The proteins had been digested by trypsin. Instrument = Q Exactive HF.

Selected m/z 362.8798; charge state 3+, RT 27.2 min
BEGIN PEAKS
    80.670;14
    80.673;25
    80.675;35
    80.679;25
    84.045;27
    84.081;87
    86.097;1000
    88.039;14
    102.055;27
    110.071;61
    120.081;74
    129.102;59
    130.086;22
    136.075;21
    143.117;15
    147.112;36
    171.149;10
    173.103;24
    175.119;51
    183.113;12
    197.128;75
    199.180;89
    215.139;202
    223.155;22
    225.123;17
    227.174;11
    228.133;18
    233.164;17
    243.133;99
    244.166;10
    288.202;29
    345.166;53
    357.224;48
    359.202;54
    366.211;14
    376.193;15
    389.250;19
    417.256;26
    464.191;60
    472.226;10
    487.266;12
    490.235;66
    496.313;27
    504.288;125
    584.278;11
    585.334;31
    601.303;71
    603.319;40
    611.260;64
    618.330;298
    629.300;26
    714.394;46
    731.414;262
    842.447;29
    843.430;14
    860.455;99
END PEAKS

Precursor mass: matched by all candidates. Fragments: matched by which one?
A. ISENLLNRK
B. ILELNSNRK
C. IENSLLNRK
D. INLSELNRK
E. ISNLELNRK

The peptide is ILELNSNRK (B). b and y ions that find a matching peak: 3 for A, 8 for B, 4 for C, 4 for D and 3 for E.

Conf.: confident, 99%
Assignments: 84.05 Imm-E-18; 84.08 Imm-K-17; 86.10 Imm-L/I; 102.06 Imm-E; 129.10 y1-18; 130.09 y1-17; 147.11 y1; 199.18 a2; 215.14 LE-28 internal; 225.12 LE-18 internal; 227.17 b2; 228.13 LN internal; 243.13 LE internal; 366.21 y6(2+); 417.26 y3; 472.23 NSNR internal; 504.29 y4; 601.30 y5-17; 618.33 y5; 714.39 y6-17; 731.41 y6; 842.45 y7-18; 843.43 y7-17; 860.46 y7